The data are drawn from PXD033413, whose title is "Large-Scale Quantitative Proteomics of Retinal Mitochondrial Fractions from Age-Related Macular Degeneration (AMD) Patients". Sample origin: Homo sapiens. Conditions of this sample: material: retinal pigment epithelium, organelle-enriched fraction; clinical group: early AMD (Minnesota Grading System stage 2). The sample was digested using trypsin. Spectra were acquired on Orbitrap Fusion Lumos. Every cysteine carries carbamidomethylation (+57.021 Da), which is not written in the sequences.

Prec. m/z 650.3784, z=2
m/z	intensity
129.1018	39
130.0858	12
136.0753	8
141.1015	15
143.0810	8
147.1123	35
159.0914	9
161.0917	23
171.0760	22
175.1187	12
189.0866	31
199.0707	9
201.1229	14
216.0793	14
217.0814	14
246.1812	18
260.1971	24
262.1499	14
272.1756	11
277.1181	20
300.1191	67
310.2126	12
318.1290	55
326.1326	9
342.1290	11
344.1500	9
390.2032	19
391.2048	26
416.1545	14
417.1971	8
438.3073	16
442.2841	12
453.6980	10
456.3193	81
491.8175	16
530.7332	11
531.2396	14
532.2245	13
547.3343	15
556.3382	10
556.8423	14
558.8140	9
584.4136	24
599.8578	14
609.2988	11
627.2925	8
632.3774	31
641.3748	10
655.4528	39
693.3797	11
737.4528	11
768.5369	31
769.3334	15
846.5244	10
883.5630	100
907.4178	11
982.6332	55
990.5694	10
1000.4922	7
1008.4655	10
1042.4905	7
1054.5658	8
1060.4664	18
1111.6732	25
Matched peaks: 147.1123 -> y1 +K, 246.1812 -> y2 +V, 456.3193 -> y4 +PL, 584.4136 -> y5 +K, 655.4528 -> y6 +A, 768.5369 -> y7 +L, 883.5630 -> y8 +D, 442.2841 -> y8++, 982.6332 -> y9 +V, 491.8175 -> y9++, 1111.6732 -> y10 +E, 556.3382 -> y10++, 599.8578 -> y11++ +S, 189.0866 -> b2 +TS, 318.1290 -> b3 +E, 417.1971 -> b4 +V, 532.2245 -> b5 +D, 1054.5658 -> b10, 129.1018 -> y1-H2O, 130.0858 -> y1-NH3, 438.3073 -> y4-H2O, 547.3343 -> y10-H2O++, 171.0760 -> b2-H2O, 300.1191 -> b3-H2O, 627.2925 -> b6-H2O, 161.0917 -> a2, 641.3748 -> precursor-H2O++, 199.0707 -> int. SE-H2O, 217.0814 -> int. SE, 310.2126 -> int. PLV, 556.8423 -> y10++ isotope
First choice: TSEVDLAKPLVK (prob. 99%)
Modified residues: none
Monoisotopic mass: 1298.7446 Da
Error: -1.8 ppm
Matched intensity: 66%
Cleavages seen: 10 of 11
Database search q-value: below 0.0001
Source protein: Programmed cell death 6-interacting protein (PDCD6IP, Q8WUM4)
Residues: 12-23
Taxon: Homo sapiens
Precursor neutral mass: 1298.742 Da
Stretches of unproven order: P9-L10